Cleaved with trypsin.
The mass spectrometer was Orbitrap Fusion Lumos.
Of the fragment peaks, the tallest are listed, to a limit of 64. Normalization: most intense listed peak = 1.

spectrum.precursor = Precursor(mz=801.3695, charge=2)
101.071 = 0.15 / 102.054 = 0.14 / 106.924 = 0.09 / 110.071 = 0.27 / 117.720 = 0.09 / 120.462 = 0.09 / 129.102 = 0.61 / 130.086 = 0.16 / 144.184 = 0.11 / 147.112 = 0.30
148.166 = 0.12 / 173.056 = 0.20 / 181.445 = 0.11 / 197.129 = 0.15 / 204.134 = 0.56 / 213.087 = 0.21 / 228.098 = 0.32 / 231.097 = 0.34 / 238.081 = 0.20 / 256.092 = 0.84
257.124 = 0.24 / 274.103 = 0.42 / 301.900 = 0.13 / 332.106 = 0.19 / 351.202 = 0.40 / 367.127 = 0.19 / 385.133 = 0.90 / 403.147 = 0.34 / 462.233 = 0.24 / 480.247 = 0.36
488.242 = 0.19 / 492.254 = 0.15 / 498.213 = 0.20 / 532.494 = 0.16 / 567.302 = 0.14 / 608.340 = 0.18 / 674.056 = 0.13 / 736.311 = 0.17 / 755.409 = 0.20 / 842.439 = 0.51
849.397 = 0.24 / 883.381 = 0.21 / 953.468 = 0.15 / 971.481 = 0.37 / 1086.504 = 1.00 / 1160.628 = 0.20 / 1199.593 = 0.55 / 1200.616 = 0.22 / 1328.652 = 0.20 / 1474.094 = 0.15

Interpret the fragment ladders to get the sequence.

The precursor m/z of 801.3695 at charge 2+ translates to a neutral mass of 1600.724 Da.

y ladder as read from the C-terminus, with water plus a proton (19.018) as the base:
y1 147.112: +128.094 = K
y2 204.134: +57.022 = G
y3 351.202: +147.068 = F
y4 480.247: +129.045 = E
y5 608.340: +128.093 = K
y6 755.409: +147.069 = F
y7 842.439: +87.030 = S
y8 971.481: +129.042 = E
y9 1086.504: +115.023 = D
y10 1199.593: +113.089 = L/I
Subtract the last y ion from the whole peptide (MH+): 402.14 = residues left unassigned

b ions: N-terminus first, starting mass one proton (1.007):
b2 173.056: +172.049 = possibly D + G (order not shown)
b3 274.103: +101.047 = T
b4 403.147: +129.044 = E

What the steps support is <172.049>TELDESFKEFGK; they leave the rest open. Mass does not tell L from I, so L stands for either.

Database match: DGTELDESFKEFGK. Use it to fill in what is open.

172.049 = DG (calculated 172.048)
Calculated mass 1600.726 Da; observed 1600.724 Da.

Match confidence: secure, 99%
Fragment matches: 1086.504 y9 | 385.133 b4-H2O | 256.092 b3-H2O | 129.102 y1-H2O | 204.134 y2 | 1199.593 y10 | 842.439 y7 | 274.103 b3 | 351.202 y3 | 971.481 y8 | 480.247 y4 | 403.147 b4 | 231.097 int. TE | 147.112 y1 | 462.233 y4-H2O | 213.087 int. TE-H2O | 755.409 y6 | 498.213 b5-H2O | 173.056 b2 | 332.106 int. DES | 608.340 y5 | 130.086 y1-NH3 | 953.468 y8-H2O | 102.054 imm. E